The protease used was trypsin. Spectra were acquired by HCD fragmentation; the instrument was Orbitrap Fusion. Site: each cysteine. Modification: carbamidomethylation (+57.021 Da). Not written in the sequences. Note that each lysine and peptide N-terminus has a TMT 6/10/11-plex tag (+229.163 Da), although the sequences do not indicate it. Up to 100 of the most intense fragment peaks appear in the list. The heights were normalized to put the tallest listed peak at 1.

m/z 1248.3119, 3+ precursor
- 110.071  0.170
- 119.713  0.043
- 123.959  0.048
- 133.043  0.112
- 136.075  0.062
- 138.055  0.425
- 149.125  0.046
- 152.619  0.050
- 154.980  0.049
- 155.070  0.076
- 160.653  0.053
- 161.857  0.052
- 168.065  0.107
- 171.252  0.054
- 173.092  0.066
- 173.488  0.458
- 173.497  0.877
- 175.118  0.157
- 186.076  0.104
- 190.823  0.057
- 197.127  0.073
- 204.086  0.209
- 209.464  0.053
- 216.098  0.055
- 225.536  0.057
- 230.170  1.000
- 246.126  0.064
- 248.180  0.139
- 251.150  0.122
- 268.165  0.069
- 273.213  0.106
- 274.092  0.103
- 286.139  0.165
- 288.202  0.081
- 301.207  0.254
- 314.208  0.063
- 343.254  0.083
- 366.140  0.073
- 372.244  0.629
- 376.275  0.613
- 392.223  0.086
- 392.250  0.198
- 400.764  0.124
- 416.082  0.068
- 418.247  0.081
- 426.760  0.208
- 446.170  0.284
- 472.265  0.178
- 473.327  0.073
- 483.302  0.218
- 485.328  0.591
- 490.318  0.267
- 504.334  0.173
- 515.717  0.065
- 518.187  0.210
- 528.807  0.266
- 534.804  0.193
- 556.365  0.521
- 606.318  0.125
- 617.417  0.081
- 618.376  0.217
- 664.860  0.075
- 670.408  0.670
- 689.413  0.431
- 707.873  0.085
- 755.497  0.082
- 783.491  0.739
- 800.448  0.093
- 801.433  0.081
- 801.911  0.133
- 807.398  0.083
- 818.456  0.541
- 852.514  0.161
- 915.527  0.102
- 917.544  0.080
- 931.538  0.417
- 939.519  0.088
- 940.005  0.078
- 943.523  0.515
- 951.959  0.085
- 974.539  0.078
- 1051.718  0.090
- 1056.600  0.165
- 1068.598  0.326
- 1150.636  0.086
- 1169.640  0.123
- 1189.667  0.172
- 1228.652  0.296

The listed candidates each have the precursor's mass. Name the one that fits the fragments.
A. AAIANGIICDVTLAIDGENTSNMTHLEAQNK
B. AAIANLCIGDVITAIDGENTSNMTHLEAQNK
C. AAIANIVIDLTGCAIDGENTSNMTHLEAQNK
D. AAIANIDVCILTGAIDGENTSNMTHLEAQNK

B: AAIANLCIGDVITAIDGENTSNMTHLEAQNK. Compare the matched b and y ions: 18 for A, 21 for B, 18 for C and 18 for D.

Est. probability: 0.99
Identified fragments:
110.071 → imm H
133.043 → imm C(cam)
173.092 → internal TA
216.098 → internal NT
230.170 → whole tag
251.150 → internal HL
273.213 → a1
286.139 → internal IGD
301.207 → b1
314.208 → internal VIT
372.244 → b2
376.275 → y1
446.170 → internal CIGD
485.328 → b3
490.318 → y2
534.804 → y7²⁺
556.365 → b4
618.376 → y3
670.408 → b5
689.413 → y4
707.873 → y10²⁺
755.497 → a6
783.491 → b6
800.448 → y5-H2O
801.433 → y5-NH3
801.911 → y12²⁺
818.456 → y5
915.527 → a7
931.538 → y6
943.523 → b7
951.959 → y15²⁺
1056.600 → b8
1068.598 → y7
1169.640 → y8
1228.652 → b10